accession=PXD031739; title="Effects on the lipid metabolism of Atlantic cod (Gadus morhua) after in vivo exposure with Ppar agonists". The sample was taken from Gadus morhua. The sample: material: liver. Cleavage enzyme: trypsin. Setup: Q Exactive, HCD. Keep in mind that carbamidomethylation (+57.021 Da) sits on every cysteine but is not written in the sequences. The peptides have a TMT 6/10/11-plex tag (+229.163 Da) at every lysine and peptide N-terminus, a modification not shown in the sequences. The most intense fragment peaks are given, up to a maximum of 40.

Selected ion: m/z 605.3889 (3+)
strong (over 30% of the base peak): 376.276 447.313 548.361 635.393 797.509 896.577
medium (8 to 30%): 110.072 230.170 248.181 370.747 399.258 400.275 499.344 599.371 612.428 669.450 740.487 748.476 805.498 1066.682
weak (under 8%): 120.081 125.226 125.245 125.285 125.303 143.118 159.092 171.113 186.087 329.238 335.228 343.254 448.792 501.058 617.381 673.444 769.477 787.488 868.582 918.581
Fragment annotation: int. AV-CO (143.118); int. AV (171.113); int. GAG (186.087); whole tag (230.170); b1 (329.238); y1 (376.276); b2 (400.275); y2 (447.313); b3 (499.344); y3 (548.361); b4 (612.428); y4-H2O (617.381); y4 (635.393); b5 (669.450); b6 (740.487); y5 (748.476); y6-H2O (787.488); b7 (797.509); y6 (805.498); a8 (868.582); b8 (896.577); y7 (918.581); b10 (1066.682)
Peptide candidates:
#1 VAVIGAGVIGLSTAK - 99%
Modified residues: only the fixed ones | Precursor mass error: +0.3 ppm | Explained intensity: 81% | Backbone bonds with an ion: 14 of 14 | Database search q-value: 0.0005 | Protein: D-amino-acid oxidase (DAO, A0A8C5FH32) | Species: Gadus morhua | Residues the ladder does not order: none